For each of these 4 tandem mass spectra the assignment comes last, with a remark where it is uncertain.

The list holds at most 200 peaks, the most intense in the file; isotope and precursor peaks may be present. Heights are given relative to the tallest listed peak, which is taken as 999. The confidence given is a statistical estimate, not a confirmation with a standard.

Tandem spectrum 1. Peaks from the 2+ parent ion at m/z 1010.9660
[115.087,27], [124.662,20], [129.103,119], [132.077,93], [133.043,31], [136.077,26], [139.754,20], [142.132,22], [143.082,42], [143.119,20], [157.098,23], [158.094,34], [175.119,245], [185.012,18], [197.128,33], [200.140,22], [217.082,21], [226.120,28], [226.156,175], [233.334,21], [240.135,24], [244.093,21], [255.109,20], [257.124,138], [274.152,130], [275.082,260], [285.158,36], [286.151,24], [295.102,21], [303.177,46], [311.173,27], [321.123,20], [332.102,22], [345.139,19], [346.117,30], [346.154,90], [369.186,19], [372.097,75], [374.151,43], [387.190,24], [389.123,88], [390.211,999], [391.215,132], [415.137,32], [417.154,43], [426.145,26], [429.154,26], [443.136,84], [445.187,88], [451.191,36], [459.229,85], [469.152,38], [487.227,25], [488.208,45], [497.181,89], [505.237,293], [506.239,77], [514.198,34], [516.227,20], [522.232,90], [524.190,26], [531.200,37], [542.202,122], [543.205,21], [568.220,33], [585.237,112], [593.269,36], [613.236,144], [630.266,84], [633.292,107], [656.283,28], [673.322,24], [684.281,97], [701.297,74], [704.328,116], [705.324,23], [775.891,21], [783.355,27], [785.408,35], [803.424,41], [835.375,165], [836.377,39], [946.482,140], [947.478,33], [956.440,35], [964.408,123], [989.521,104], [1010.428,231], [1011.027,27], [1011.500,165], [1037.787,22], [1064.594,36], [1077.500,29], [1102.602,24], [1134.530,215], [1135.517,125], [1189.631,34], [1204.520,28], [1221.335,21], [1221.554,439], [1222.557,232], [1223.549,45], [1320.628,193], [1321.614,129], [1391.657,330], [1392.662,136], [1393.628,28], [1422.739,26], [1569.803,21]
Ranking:
  AANC[Carbamidomethyl]GGVAVSGLEMAQN[Deamidated]SQR, probability 98%
Cleavages seen: 17 of 19; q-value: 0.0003; Species: Neurospora crassa
Explained peaks:
y1	175.119
y2	303.177
y3	390.211
y4	505.237
y5	633.292
y6	704.328
y7	835.375
y8	964.408
y9	1077.500
y10	1134.530
y11	1221.554
y12	1320.628
y13	1391.657
b2	143.082
b3	257.124
b4	417.154
b6	531.200
b7	630.266
b8	701.297
y1-NH3	158.094
y2-NH3	286.151
y4-H2O	487.227
y4-NH3	488.208
y11-NH3	1204.520
b7-NH3	613.236
b8-NH3	684.281
b9-NH3	783.355
a2	115.087
int GV-CO	129.103
int GV	157.098
int QN[Deamidated]	244.093
int NC[Carbamidomethyl]	275.082
int GGVA	285.158
int NC[Carbamidomethyl]G	332.102
int ANC[Carbamidomethyl]	346.117
int C[Carbamidomethyl]GGV	374.151
int SGLE	387.190
int NC[Carbamidomethyl]GG	389.123
immonium C(cam)	133.043
y3+i	391.215
y4+i	506.239
y7+i	836.377
y11+i	1222.557
y13+i	1392.662

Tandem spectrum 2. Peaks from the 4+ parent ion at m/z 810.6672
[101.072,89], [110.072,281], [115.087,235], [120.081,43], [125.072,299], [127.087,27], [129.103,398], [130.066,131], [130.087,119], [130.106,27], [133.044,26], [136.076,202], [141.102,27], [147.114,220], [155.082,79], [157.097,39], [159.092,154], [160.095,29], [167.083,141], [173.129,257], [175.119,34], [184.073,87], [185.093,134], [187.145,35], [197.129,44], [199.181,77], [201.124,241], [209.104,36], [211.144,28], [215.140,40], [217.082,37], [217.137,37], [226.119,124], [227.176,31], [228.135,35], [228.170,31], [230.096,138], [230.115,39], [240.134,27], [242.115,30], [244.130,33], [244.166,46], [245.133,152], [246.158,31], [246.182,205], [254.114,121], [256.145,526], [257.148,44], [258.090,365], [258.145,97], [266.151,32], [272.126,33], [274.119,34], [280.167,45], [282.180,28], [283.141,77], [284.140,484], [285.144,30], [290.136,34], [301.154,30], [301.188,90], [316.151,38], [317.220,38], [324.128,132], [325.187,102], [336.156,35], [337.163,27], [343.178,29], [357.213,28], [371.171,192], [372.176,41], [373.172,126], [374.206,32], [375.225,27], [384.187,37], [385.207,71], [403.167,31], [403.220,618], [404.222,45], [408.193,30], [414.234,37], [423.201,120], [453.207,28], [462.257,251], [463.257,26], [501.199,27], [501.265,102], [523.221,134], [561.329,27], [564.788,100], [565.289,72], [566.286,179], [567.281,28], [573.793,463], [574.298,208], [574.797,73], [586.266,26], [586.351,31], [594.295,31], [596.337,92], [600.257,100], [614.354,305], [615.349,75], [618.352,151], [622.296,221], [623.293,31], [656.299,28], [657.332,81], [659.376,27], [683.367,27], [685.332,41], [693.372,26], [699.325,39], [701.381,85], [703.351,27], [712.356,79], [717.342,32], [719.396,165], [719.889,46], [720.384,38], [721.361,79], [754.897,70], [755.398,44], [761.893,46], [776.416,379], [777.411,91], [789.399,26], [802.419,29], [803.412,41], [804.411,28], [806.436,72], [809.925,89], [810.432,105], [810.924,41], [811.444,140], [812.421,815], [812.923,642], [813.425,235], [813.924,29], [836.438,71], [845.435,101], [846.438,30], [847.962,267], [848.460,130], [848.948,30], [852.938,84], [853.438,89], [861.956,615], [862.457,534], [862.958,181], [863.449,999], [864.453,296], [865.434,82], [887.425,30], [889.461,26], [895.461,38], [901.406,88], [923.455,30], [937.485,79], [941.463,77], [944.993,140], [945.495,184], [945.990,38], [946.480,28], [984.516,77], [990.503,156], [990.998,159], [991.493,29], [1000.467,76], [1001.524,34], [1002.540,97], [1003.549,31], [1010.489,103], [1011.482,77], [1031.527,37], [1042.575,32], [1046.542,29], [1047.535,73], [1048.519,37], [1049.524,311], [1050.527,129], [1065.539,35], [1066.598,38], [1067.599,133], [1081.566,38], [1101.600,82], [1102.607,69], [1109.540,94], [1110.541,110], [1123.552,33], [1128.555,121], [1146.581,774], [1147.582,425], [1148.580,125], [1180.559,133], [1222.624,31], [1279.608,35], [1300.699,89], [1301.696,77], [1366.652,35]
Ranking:
  SLGDKISSTIVAQHADVPC[Carbamidomethyl]IPWSGTGVSEVK via the M+1 peak, probability 99%
Cleavages seen: 23 of 30; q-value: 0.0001; Species: Neurospora crassa
Explained peaks:
y1	147.114
y2	246.182
y3	375.225
y4	462.257
y5	561.329
y6	618.352
y7	719.396
y8	776.416
y9	863.449
y10	1049.524
y11	1146.581
y11²⁺	573.793
b2	201.124
b3	258.145
b4	373.172
b5	501.265
b6	614.354
b7	701.381
b9	889.461
b10	1002.540
b13	1300.699
b16²⁺	812.421
b17²⁺	861.956
b19²⁺	990.503
b30³⁺	1031.527
y1-H2O	129.103
y1-NH3	130.087
y2-H2O	228.170
y3-H2O	357.213
y9-H2O	845.435
y11-H2O	1128.555
y11-H2O²⁺	564.788
y21-NH3²⁺	1110.541
b3-H2O	240.134
b6-H2O	596.337
b7-H2O	683.367
b16-H2O²⁺	803.412
a2	173.129
int GV	157.097
int TI-CO	187.145
int VP	197.129
int HA	209.104
int IP	211.144
int TI	215.140
int SE	217.082
int PC[Carbamidomethyl]-CO	230.096
int DK	244.130
int PW-CO	256.145
int PC[Carbamidomethyl]	258.090
int WS	274.119
int PW	284.140
int VSE	316.151
int HAD	324.128
int AQH	337.163
int PWS	371.171
int LGDK	414.234
int HADV	423.201
int PWSGTG	586.266
immonium Q	101.072
immonium H	110.072
immonium C(cam)	133.044
immonium W	159.092
y1-H2O+i	130.106
immonium W+i	160.095
int PW-CO+i	257.148
int PW+i	285.144
int PWS+i	372.176
y4+i	463.257
y11-H2O²⁺+i	565.289
y11²⁺+i	574.298
y11²⁺+2i	574.797
b16²⁺+i	812.923
b16²⁺+2i	813.425
b16²⁺+3i	813.924
y9-H2O+i	846.438
b17²⁺+i	862.457
b17²⁺+2i	862.958
y9+i	864.453
b19²⁺+i	990.998
b19²⁺+2i	991.493
b10+i	1003.549
y10+i	1050.527
y11+i	1147.582
y11+2i	1148.580
b13+i	1301.696

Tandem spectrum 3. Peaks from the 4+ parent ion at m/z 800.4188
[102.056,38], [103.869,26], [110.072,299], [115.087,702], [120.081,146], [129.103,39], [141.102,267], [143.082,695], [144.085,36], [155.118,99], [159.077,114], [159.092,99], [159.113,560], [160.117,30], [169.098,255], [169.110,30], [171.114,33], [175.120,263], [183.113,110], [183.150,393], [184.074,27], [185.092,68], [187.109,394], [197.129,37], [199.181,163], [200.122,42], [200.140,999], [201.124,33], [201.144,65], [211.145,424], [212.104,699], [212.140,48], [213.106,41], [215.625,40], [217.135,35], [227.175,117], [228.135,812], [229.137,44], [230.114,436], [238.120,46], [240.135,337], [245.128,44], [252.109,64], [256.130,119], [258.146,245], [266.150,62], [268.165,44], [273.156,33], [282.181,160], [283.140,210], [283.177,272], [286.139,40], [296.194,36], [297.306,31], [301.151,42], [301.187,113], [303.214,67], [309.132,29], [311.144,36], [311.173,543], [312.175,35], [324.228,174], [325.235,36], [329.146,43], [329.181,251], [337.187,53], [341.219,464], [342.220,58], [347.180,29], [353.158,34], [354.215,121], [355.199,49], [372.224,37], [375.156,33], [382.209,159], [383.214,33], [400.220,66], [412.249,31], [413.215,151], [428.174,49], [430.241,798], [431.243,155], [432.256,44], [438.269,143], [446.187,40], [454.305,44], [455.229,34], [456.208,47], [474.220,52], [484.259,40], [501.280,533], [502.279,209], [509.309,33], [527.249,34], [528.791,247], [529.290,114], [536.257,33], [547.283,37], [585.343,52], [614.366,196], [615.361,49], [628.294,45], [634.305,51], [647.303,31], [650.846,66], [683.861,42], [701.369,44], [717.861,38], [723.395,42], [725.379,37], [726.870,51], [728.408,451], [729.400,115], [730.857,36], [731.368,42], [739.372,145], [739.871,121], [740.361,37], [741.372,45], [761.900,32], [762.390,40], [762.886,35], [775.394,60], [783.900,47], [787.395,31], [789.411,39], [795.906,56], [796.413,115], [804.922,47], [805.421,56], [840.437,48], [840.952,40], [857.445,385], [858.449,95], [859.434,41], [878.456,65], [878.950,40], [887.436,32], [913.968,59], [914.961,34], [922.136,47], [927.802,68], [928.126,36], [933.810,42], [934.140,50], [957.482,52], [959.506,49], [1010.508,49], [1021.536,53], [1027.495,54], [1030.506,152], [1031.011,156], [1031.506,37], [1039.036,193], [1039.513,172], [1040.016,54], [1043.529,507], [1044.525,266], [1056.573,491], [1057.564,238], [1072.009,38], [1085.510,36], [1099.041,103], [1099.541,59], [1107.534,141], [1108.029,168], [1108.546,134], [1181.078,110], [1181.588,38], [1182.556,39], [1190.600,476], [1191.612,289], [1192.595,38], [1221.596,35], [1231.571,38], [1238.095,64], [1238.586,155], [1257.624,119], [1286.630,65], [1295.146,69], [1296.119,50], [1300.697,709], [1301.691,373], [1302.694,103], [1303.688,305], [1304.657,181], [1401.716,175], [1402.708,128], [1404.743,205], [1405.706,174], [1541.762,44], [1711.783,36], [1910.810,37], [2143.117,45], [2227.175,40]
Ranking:
  AASVAPLLNFHGGGHLNHTLFWENLAPASR via the M+1 peak, probability 65%
  AASVAPLLN[Deamidated]FHGGGHLNHTLFWENLAPASR, probability 25%
  AASVAPLLNFHGGGHLN[Deamidated]HTLFWENLAPASR, probability 10%
Deamidation and a 13C precursor both add about 1 Da.
Species: Neurospora crassa
Explained peaks under the best match:
y1	175.120
y4	430.241
y4²⁺	215.625
y5	501.280
y6	614.366
y7	728.408
y8	857.445
y9	1043.529
y10	1190.600
y11	1303.688
y12	1404.743
y13	1541.762
y18²⁺	1010.508
y19²⁺	1039.036
y20²⁺	1107.534
y21²⁺	1181.078
y22²⁺	1238.095
b2	143.082
b3	230.114
b4	329.181
b5	400.220
y2-NH3	245.128
y4-NH3	413.215
y5-NH3	484.259
y8-NH3	840.437
y11-NH3	1286.630
y13-H2O²⁺	762.390
y19-NH3²⁺	1030.506
y20-NH3²⁺	1099.041
b3-H2O	212.104
b4-H2O	311.173
b5-H2O	382.209
a2	115.087
a4	301.187
a5	372.224
precursor-NH3⁴⁺	795.906
int AP-CO	141.102
int AS	159.077
int SV-CO	159.113
int AP	169.098
int VA	171.114
int PL-CO	183.150
int SV	187.109
int LL-CO	199.181
int LN-CO	200.140
int PL	211.145
int LL	227.175
int LN	228.135
int PAS-H2O	238.120
int APA	240.135
int NH	252.109
int PAS	256.130
int ASV	258.146
int VAP	268.165
int APL	282.181
int HGGG	309.132
int PLL	324.228
int LLN	341.219
int NHT	353.158
int SVAP	355.199
int PLLN	438.269
int PLLNF	585.343
immonium E	102.056
immonium H	110.072
immonium F	120.081
immonium W	159.092
b2+i	144.085
int SV-CO+i	160.117
int LN-CO+i	201.144
b3-H2O+i	213.106
int LN+i	229.137
b4-H2O+i	312.175
int LLN+i	342.220
b5-H2O+i	383.214
y4+i	431.243
y5+i	502.279
y13-H2O²⁺+i	762.886
y8+i	858.449
y19-NH3²⁺+i	1031.011
y19-NH3²⁺+2i	1031.506
y9+i	1044.525
y20-NH3²⁺+i	1099.541
y20²⁺+i	1108.029
y21²⁺+i	1181.588
y10+i	1191.612
y22²⁺+i	1238.586

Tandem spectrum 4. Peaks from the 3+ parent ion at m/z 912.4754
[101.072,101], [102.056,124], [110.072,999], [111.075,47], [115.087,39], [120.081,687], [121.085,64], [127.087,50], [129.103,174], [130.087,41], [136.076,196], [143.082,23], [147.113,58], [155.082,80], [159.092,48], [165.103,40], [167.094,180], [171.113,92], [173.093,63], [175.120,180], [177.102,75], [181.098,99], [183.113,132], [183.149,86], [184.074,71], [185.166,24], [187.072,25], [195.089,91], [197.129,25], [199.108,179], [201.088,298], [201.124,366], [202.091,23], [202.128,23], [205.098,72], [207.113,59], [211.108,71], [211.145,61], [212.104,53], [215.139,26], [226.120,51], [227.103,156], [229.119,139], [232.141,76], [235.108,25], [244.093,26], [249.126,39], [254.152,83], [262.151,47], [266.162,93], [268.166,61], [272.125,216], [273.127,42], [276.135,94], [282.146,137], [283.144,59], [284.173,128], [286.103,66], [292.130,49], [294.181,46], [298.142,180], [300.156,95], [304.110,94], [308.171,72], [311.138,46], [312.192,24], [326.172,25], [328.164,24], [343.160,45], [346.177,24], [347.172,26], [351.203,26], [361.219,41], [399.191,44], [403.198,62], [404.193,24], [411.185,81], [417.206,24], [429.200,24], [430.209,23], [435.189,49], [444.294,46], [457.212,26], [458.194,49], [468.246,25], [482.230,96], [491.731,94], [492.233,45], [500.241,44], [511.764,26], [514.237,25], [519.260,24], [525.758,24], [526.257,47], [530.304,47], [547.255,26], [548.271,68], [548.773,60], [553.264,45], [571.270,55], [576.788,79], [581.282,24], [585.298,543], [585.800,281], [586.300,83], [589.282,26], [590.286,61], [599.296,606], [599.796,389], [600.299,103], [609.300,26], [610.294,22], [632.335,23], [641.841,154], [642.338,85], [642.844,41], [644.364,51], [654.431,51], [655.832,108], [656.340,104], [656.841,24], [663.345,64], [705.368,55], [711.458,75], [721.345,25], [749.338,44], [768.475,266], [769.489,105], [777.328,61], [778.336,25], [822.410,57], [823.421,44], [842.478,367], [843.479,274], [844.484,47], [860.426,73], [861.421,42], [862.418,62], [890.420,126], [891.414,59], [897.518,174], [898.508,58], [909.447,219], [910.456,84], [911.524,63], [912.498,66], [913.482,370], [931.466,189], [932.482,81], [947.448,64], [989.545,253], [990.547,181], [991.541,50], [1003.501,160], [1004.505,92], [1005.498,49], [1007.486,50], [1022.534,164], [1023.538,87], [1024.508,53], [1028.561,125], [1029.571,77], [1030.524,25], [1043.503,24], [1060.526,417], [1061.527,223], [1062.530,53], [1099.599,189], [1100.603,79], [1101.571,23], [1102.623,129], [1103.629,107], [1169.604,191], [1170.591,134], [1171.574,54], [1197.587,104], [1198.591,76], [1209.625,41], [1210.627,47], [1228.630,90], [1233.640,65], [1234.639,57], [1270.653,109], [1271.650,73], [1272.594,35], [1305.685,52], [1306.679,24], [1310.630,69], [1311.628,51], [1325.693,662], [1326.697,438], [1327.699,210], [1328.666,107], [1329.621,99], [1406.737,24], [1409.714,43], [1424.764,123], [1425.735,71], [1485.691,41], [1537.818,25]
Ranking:
  FSGGSHGFLIGHIVPEAMEGGPIGLVR via the M+1 peak, probability 99%
Cleavages seen: 18 of 26; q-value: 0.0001; Species: Neurospora crassa
Explained peaks:
y1	175.120
y4	444.294
y6	654.431
y7	711.458
y8	768.475
y9	897.518
y10	1028.561
y11	1099.599
y12	1228.630
y13	1325.693
y13²⁺	663.345
y14	1424.764
b2	235.108
b3	292.130
b8	777.328
b9	890.420
b10	1003.501
b11	1060.526
b12	1197.587
b12²⁺	599.296
b13²⁺	655.832
b14²⁺	705.368
y12-H2O	1210.627
y14-H2O	1406.737
b12-H2O²⁺	590.286
a2	207.113
a8	749.338
a9	862.418
int GGP	212.104
int EGG	244.093
int GPI	268.166
int PEA	298.142
int IGH	308.171
int VPE	326.172
immonium E	102.056
immonium H	110.072
immonium F	120.081
immonium H+i	111.075
immonium F+i	121.085
b12²⁺+i	599.796
b12²⁺+2i	600.299
b8+i	778.336
b10+i	1004.505
y10+i	1029.571
b11+i	1061.527
b11+2i	1062.530
y11+i	1100.603
b12+i	1198.591
y13+i	1326.697
y13+2i	1327.699

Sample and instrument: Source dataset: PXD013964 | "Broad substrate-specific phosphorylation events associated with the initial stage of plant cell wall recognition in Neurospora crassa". Source species: Neurospora crassa. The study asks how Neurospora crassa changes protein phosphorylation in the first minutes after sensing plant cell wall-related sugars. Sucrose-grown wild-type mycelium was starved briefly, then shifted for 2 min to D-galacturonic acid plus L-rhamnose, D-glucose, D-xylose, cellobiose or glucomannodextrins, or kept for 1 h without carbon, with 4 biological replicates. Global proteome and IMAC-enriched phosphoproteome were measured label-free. Sample conditions: strain: FGSC 2489; genotype: wild type; medium: Vogel's salts, pre-grown on 2% sucrose; treatment: cellobiose; dose: 0.5%; time: 2 minute. Protein cleavage by trypsin. Acquired on Q Exactive.